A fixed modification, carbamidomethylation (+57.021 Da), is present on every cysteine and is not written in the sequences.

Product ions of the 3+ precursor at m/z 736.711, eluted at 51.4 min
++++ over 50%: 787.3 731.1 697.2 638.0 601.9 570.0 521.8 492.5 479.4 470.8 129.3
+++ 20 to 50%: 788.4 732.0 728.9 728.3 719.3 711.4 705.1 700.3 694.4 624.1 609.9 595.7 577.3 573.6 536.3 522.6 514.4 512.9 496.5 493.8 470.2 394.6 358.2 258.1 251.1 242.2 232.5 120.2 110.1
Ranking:
1) KLFQEHSSIFGFSVSHTTR [high]
Modified residues: none
Molecular formula: C100H150N28O29
Calculated mass: 2207.1124 Da
Bond coverage: 9 of 18
Neutral mass: 2207.111 Da
Order not shown by the fragments: K1-L2, F3-E5, H6-S8, V14-S15, H16-R19
Peak annotations: 110.1 -> Imm-H; 120.2 -> Imm-F; 242.2 -> b2; 258.1 -> y2-18 or y4(2+); 479.4 -> b8(2+); 496.5 -> y9(2+); 514.4 -> y4; 521.8 -> y14(3+); 536.3 -> b9(2+); 570.0 -> y10(2+); 638.0 -> b11(2+); 700.3 -> y6; 711.4 -> b12(2+); 731.1 -> precursor-18(3+); 787.3 -> y7; 788.4 -> y7+i

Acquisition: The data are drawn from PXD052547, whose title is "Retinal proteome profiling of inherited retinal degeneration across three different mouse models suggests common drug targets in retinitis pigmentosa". Derived from Mus musculus. Experimental condition: material: retina; genotype: RhoP23H/WT heterozygous; health: retinitis pigmentosa model (autosomal dominant). Digestion protease: trypsin. For these measurements the instrument was Orbitrap Fusion Lumos and fragmentation was done by HCD. Fragments were measured at unit resolution, so match them within 0.5 m/z.